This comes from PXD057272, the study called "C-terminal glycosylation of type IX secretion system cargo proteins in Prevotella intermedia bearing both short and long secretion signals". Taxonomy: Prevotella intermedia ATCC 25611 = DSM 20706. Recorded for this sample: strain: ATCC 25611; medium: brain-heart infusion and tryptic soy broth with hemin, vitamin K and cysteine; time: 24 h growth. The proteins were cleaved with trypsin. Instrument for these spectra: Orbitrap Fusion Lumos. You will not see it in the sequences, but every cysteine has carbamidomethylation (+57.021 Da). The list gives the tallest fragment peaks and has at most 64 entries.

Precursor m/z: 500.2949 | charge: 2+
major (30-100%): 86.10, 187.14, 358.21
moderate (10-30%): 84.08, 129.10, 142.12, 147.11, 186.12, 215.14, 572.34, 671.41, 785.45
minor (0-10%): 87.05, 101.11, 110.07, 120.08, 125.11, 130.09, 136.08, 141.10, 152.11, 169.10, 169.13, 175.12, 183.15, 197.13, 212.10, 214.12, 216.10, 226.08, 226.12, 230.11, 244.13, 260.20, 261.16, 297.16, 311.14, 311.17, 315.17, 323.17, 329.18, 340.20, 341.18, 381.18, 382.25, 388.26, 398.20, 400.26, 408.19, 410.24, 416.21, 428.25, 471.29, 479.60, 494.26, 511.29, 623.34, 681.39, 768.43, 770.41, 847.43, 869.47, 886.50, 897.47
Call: LTNVTIPNK
Chance of being right: 0.99
Also possible: -
PTMs: none; Calculated monoisotopic mass: 998.5760 Da; Bond coverage: 8 of 8; Residues whose order the peaks leave open: none
Ions assigned:
y1: 147.11
y2: 261.16
y3: 358.21
y4: 471.29
y5: 572.34
y6: 671.41
y7: 785.45
y8: 886.50
b2: 215.14
b3: 329.18
b4: 428.25
y1-18: 129.10
y1-17: 130.09
y2-17: 244.13
y3-18: 340.20
y3-17: 341.18
y7-17: 768.43
y8-17: 869.47
b2-18: 197.13
b3-18: 311.17
b4-18: 410.24
b5-18: 511.29
a2: 187.14
a4: 400.26
internal NV-28: 186.12
internal PN: 212.10
internal NV: 214.12
internal TN: 216.10
internal TNV-18: 297.16
internal TNV: 315.17
internal TNVT: 416.21
imm K-17: 84.08
imm L/I: 86.10
imm N: 87.05
imm K: 101.11